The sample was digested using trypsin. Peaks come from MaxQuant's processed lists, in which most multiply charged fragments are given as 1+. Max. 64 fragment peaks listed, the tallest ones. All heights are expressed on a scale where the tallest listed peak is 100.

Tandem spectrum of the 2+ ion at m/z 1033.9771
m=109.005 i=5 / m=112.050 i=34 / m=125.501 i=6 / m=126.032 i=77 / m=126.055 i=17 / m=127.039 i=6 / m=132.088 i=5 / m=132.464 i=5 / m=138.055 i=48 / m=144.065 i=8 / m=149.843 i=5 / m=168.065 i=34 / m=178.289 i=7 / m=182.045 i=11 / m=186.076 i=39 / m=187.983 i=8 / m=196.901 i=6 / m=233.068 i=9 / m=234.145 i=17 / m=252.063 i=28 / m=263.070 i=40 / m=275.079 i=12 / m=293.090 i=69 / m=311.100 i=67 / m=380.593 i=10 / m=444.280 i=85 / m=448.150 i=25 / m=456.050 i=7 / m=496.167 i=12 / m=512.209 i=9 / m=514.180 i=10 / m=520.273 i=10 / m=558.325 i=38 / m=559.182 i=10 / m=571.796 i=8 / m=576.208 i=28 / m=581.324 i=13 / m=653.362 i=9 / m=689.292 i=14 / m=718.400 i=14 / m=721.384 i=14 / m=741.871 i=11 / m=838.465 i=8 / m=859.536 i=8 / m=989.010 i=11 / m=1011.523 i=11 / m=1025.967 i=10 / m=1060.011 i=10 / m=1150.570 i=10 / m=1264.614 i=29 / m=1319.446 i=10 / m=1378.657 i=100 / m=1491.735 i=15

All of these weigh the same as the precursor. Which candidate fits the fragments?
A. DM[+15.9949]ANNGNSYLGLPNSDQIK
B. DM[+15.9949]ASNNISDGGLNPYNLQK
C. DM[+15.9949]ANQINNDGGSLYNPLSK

DM[+15.9949]ANQINNDGGSLYNPLSK, option C. b and y ions that find a matching peak: 2 for A, 1 for B and 12 for C.

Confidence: 0.99
Annotation: 234.145: y(2) | 263.070: b(2) | 444.280: y(4) | 448.150: b(4) | 512.209: b(5)-CH4SO | 558.325: y(5) | 559.182: b(5)-NH3 | 576.208: b(5) | 689.292: b(6) | 721.384: y(6) | 1150.570: y(11) | 1264.614: y(12) | 1378.657: y(13) | 1491.735: y(14)